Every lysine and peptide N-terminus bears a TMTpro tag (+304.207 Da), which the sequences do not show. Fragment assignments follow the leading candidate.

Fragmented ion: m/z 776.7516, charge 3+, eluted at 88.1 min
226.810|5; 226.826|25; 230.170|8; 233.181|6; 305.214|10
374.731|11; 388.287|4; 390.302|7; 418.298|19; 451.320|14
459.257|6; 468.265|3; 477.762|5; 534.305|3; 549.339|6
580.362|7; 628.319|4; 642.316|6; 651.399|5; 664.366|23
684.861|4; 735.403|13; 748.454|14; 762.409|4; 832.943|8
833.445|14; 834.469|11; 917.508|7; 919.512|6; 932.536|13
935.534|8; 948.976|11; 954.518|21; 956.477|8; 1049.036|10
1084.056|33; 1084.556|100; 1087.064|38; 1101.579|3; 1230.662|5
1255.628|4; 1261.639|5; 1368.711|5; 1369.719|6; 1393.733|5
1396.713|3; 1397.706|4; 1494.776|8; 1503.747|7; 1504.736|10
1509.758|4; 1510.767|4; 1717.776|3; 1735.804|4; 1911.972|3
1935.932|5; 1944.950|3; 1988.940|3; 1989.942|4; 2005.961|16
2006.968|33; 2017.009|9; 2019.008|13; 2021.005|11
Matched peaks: -
First choice: unknown
Observed mass: 2327.233 Da

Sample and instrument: Proteins were proteolysed with trypsin. Acquisition was done on Orbitrap Fusion Lumos.